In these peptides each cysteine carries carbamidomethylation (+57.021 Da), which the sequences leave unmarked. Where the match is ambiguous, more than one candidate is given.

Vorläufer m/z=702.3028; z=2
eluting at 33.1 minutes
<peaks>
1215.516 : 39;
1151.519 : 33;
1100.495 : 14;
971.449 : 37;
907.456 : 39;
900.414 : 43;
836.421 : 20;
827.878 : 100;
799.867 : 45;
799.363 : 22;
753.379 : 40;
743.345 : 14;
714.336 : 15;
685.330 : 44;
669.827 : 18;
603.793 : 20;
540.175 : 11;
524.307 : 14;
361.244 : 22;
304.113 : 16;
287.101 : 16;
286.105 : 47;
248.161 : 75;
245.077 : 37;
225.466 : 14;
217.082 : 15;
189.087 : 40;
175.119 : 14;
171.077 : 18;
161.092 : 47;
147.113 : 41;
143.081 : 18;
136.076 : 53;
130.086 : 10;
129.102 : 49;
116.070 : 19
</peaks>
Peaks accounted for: 147.113 = y1, 248.161 = y2, 361.244 = y3, 524.307 = y4, 753.379 = y6, 900.414 = y7, 971.449 = y8, 1100.495 = y9, 1215.516 = y10, 189.087 = b2, 304.113 = b3, 129.102 = y1-H2O, 130.086 = y1-NH3, 836.421 = y7-CH4SO, 907.456 = y8-CH4SO, 1151.519 = y10-CH4SO, 171.077 = b2-H2O, 286.105 = b3-H2O, 161.092 = a2, 217.082 = int. TD, 245.077 = int. DE, 540.175 = int. M[+15.9949]NDY, 136.076 = immonium Y
Potential peptides:
1. STDEAM[+15.9949]NDYITK (secure)
PTMs: oxidation on M6
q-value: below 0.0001
From protein: ACB domain-containing protein (LOC101245975, A0A3Q7HT88)
Protein positions: 67-78
Neutral mass: 1402.591 Da

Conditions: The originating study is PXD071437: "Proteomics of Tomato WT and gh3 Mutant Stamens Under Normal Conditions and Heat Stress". Taxon: Solanum lycopersicum. Recorded for this sample: strain: Micro-Tom; material: stamens from 10 mm floral buds. Digestion protease: trypsin. Analysis was carried out on Q Exactive.